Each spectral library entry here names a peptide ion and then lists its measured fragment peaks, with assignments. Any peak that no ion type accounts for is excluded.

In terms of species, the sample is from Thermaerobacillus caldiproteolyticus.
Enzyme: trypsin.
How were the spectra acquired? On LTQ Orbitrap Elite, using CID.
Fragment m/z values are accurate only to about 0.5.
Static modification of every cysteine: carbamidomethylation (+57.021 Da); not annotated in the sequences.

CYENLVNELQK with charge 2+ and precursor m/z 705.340
275.27 <5%> [y2]
296.06 <19%> [a2]
324.20 <14%> [b2]
388.24 <12%> [y3]
389.18 <3%> [y3 isotope]
453.14 <19%> [b3]
454.27 <5%> [b3 isotope]
499.38 <4%> [y4-H2O]
517.29 <20%> [y4]
518.43 <4%> [y4 isotope]
550.10 <5%> [b4-NH3]
567.18 <11%> [b4]
568.35 <2%> [b4 isotope]
613.33 <3%> [y5-H2O]
614.41 <7%> [y5-NH3]
631.36 <100%> [y5]
632.34 <32%> [y5 isotope]
662.26 <3%> [b5-H2O]
663.25 <25%> [b5-NH3]
664.19 <9%> [b5-NH3 isotope]
680.32 <42%> [b5]
696.73 <56%> [precursor-H2O 2+]
712.40 <2%> [y6-H2O]
713.37 <3%> [y6-NH3]
730.43 <88%> [y6]
731.39 <27%> [y6 isotope]
761.36 <4%> [b6-H2O]
762.30 <21%> [b6-NH3]
763.45 <6%> [b6-NH3 isotope]
779.33 <26%> [b6]
780.36 <10%> [b6 isotope]
826.58 <2%> [y7-NH3]
843.57 <19%> [y7]
844.64 <9%> [y7 isotope]
893.36 <5%> [b7]
957.60 <40%> [y8]
958.59 <14%> [y8 isotope]
1004.36 <3%> [b8-H2O]
1005.39 <11%> [b8-NH3]
1006.53 <3%> [b8-NH3 isotope]
1022.48 <7%> [b8]
1068.57 <2%> [y9-H2O]
1069.57 <9%> [y9-NH3]
1070.70 <3%> [y9-NH3 isotope]
1086.63 <41%> [y9]
1087.63 <19%> [y9 isotope]
1135.48 <10%> [b9]
1136.48 <5%> [b9 isotope]
1245.56 <3%> [b10-H2O]
1263.65 <11%> [b10]
1264.58 <6%> [b10 isotope]
Confidence in the match: very high

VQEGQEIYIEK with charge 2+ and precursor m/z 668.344
211.02 <7%> [b2-NH3]
228.06 <22%> [b2]
258.19 <5%> [y2-H2O]
276.08 <6%> [y2]
357.06 <11%> [b3]
358.11 <2%> [b3 isotope]
389.16 <12%> [y3]
390.23 <4%> [y3 isotope]
542.36 <3%> [b5]
552.24 <34%> [y4]
553.25 <7%> [y4 isotope]
610.01 <9%> [y10-H2O 2+]
618.77 <15%> [y10 2+]
653.28 <2%> [b6-H2O]
659.51 <27%> [precursor-H2O 2+]
767.41 <10%> [b7-NH3]
768.31 <3%> [b7-NH3 isotope]
784.42 <9%> [b7]
785.54 <3%> [b7 isotope]
794.54 <13%> [y6]
795.39 <5%> [y6 isotope]
905.46 <2%> [y7-NH3]
922.64 <7%> [y7]
923.48 <4%> [y7 isotope]
947.60 <7%> [b8]
948.55 <2%> [b8 isotope]
979.47 <33%> [y8]
980.61 <15%> [y8 isotope]
1060.59 <8%> [b9]
1061.63 <4%> [b9 isotope]
1090.60 <5%> [y9-H2O]
1091.50 <7%> [y9-NH3]
1092.48 <3%> [y9-NH3 isotope]
1108.55 <100%> [y9]
1109.52 <51%> [y9 isotope]
1189.55 <7%> [b10]
Confidence in the match: very high